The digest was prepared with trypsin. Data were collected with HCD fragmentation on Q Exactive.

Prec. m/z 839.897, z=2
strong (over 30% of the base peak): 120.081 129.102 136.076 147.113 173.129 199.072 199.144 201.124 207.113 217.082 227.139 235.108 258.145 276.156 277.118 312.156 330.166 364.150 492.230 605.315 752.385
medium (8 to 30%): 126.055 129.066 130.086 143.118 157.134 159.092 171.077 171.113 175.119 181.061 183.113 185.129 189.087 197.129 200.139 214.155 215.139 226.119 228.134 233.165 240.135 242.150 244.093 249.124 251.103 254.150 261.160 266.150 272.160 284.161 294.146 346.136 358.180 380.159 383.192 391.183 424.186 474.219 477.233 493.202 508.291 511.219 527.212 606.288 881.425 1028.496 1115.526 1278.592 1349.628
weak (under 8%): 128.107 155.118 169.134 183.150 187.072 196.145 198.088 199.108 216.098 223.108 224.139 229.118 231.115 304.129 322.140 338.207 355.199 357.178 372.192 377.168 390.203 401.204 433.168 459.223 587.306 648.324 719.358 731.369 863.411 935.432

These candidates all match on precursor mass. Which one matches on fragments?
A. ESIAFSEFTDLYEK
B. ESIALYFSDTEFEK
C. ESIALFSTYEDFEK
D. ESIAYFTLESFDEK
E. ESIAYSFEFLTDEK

Option E: ESIAYSFEFLTDEK. The b and y ion matches total 7 for A, 7 for B, 7 for C, 9 for D and 14 for E.

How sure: almost certain, 99%
Peaks accounted for:
120.081: immonium F
129.102: y1-H2O
130.086: y1-NH3
136.076: immonium Y
147.113: y1
157.134: internal IA-CO
173.129: internal SI-CO
183.113: internal SI-H2O
185.129: internal IA
189.087: a2
197.129: internal LT-H2O
199.072: b2-H2O
201.124: internal SI
207.113: internal AY-CO
215.139: internal LT
217.082: b2
223.108: internal YS-CO
233.165: internal FL-CO
235.108: internal AY
249.124: internal FE-CO
251.103: internal YS
254.150: internal SIA-H2O
258.145: y2-H2O
261.160: internal FL
272.160: internal SIA
276.156: y2
277.118: internal FE
304.129: internal AYS-H2O
312.156: b3-H2O
322.140: internal AYS
330.166: b3
364.150: internal SFE
372.192: internal EFL-H2O
383.192: b4-H2O
390.203: internal EFL
391.183: y3
401.204: b4
424.186: internal FEF
474.219: y4-H2O
477.233: internal FLTD
492.230: y4
511.219: internal SFEF
527.212: internal YSFE
587.306: y5-H2O
605.315: y5
752.385: y6
863.411: y7-H2O
881.425: y7
1028.496: y8
1115.526: y9
1278.592: y10
1349.628: y11